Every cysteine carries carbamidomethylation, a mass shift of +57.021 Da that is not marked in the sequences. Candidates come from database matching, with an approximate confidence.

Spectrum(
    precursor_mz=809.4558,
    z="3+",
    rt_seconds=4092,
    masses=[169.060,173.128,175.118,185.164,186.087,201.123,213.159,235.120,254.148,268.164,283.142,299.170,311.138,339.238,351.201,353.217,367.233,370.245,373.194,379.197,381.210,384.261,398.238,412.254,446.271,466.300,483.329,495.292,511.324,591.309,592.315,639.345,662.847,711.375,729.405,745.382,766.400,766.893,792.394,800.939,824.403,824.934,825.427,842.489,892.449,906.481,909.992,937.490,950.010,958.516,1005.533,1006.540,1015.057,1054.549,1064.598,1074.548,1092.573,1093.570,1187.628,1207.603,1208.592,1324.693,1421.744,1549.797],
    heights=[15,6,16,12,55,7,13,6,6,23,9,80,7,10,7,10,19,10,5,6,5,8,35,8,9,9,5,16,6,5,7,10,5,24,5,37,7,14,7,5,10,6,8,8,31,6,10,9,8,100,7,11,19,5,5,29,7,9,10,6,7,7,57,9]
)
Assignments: {"y_16^2": 958.516, "b_3": 299.170, "y_11": 1421.744, "b_2": 186.087, "b_4": 398.238, "y_8": 1074.548, "y_11^2": 711.375, "internal IPG": 268.164, "internal VIPG": 367.233, "y_17^2": 1015.057, "y_1": 175.118, "internal PGLVQ": 495.292, "b_2-17": 169.060, "y_12-17^2": 766.893, "internal LV": 213.159, "internal LV-28": 185.164, "y_17-17^2": 1006.540, "y_15^2": 909.992, "a_4": 370.245, "y_9": 1187.628, "y_6": 824.403, "y_12": 1549.797, "y_7": 937.490, "y_16-17^2": 950.010, "y_12-18^2": 766.400, "y_10": 1324.693, "internal PH": 235.120, "y_13^2": 824.934, "b_5": 511.324, "a_5": 483.329, "y_10^2": 662.847, "b_4-17": 381.210, "y_18^2": 1064.598}
Likeliest peptide: GQLVIPGLVQPHIHLCQTLFR [99%]
Modified residues: only the fixed ones | Precursor error: +1.6 ppm | Share of listed intensity explained: 70% | Residues the ladder does not order: G1-Q2, G7-L8, C16-F20
Likely co-fragmented peptide: ATITNMGAELGATTSIFPSDAVTR [z=3] - y_4 446.271, y_7 745.382, y_8 892.449, y_9 1005.533

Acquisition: Source species: Moorella thermoacetica ATCC 39073. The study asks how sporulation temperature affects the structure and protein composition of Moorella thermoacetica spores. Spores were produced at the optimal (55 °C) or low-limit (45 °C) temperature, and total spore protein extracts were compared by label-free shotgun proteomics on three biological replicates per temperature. Recorded for this sample: strain: ATCC 39073; material: spores; treatment: sporulation at 55 °C; medium: meat liver agar; extract: total spore protein extract. The digestion used trypsin. The fragmentation method was HCD, and the measurements were made on Exactive Plus.